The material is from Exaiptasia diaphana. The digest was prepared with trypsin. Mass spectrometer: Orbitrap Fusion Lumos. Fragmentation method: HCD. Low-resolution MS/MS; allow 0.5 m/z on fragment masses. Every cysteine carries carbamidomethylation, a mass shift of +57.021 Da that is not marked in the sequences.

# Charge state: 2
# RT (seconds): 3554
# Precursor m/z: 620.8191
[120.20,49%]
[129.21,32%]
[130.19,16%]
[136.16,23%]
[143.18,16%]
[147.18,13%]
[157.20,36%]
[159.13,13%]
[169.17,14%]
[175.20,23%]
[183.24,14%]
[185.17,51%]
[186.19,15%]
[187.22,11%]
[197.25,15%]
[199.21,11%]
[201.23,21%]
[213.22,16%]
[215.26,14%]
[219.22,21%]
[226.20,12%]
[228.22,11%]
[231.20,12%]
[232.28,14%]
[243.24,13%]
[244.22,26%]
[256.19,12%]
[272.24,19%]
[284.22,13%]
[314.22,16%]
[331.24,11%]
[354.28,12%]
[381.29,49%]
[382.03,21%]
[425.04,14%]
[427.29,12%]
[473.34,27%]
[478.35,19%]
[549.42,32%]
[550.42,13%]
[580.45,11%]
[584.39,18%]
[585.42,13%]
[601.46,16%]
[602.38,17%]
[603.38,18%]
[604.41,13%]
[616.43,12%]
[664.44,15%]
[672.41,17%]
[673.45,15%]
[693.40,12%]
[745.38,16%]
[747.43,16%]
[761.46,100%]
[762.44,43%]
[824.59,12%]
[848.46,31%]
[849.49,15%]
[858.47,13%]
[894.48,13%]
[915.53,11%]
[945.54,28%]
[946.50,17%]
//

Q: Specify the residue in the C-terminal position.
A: It is arginine (R).

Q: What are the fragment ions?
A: 175.20: y1 | 232.28: y2 | 331.24: y3 | 478.35: y4 | 549.42: y5 | 664.44: y6 | 761.46: y7 | 381.29: y7++ | 848.46: y8 | 945.54: y9 | 473.34: y9++ | 157.20: y1-H2O | 314.22: y3-NH3 | 745.38: b8-H2O | 197.25: a2 | 120.20: Imm-F | 550.42: y5 isotope | 762.44: y7 isotope | 849.49: y8 isotope | 946.50: y9 isotope

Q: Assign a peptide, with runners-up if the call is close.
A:
* (-17.03)-QIAPSPDAFVGR (secure, 99%)

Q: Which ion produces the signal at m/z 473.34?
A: m/z 473.34 = y9++; the last 9 residues (PSPDAFVGR), charge 2+.

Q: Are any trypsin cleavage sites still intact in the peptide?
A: No site was missed.